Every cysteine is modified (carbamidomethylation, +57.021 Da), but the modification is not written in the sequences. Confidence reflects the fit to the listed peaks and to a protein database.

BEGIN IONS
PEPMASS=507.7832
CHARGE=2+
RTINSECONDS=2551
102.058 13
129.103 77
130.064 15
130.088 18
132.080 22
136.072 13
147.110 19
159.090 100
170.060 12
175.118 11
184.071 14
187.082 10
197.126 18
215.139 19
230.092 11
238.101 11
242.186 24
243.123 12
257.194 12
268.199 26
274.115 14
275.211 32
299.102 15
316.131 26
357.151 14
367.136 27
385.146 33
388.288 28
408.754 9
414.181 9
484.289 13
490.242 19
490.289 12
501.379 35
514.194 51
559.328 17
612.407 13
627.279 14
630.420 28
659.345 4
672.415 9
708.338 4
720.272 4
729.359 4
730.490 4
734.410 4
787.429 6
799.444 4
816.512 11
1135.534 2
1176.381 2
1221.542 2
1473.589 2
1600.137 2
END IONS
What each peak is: {"129.103": "y1-H2O+", "130.088": "y1-NH3+", "159.090": "imm W", "242.186": "internal LK", "275.211": "y2+", "316.131": "internal WE", "357.151": "a3+", "367.136": "b3-H2O+", "385.146": "b3+", "388.288": "y3+", "408.754": "y6++", "501.379": "y4+", "514.194": "b4+", "612.407": "y5-H2O+", "627.279": "b5+", "630.420": "y5+", "816.512": "y6+"}
Best candidate: [Gln->pyro-Glu]-QSWEILKK [0.99]
Modifications: cyclisation to pyroglutamate on the N-terminus; Intensity explained: 58%; Bond coverage: 5 of 7; Precursor neutral mass: 1013.552 Da

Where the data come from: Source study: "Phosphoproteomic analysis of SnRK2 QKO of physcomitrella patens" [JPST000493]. Phosphopeptide analysis by LC-MS/MS on a TripleTOF 5600; identification with Mascot and label-free quantification with Skyline. Sample details: organism: Physcomitrella patens. The sample was digested using trypsin. The instrument used was TripleTOF 5600.